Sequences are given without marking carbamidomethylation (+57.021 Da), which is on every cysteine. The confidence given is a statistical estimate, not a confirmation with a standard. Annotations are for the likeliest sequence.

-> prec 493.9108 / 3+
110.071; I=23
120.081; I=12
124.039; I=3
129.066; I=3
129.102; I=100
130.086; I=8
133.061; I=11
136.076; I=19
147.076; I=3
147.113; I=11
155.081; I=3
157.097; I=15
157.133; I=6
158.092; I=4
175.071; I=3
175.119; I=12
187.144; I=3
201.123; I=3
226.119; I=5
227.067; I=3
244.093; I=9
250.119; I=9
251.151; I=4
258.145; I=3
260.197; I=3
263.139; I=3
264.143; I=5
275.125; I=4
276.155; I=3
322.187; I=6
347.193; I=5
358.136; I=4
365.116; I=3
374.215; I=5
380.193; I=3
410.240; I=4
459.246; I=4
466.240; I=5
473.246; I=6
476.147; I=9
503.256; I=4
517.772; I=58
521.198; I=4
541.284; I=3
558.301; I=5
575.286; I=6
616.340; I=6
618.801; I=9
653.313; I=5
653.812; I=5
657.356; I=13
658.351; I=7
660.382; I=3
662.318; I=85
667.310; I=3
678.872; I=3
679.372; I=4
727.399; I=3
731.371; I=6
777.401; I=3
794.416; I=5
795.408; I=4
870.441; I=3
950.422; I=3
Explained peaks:
175.119  y1 +R
374.215  y3 +QA
503.256  y4 +E
616.340  y5 +I
731.371  y6 +D
517.772  y8^2 +FR
575.286  y9^2 +D
618.801  y10^2 +S
662.318  y11^2 +S
157.097  b2 +GV
653.313  b12^2
158.092  y1-NH3
870.441  y7-NH3
226.119  b3-H2O
129.102  a2
147.076  int(SS-CO)
175.071  int(SS)
120.081  Imm-F
653.812  b12^2 M+1
Putative IDs:
#1 GVSSDFRDIEQAR, 99%
Mods: none | Share of listed intensity explained: 58% | Backbone bonds with an ion: 9 of 12 | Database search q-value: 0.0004 | Neutral mass: 1478.711 Da | Termini: one end was not made by the enzyme

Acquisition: Digest: trypsin. Fragmentation: HCD; instrument: Orbitrap Exploris 480.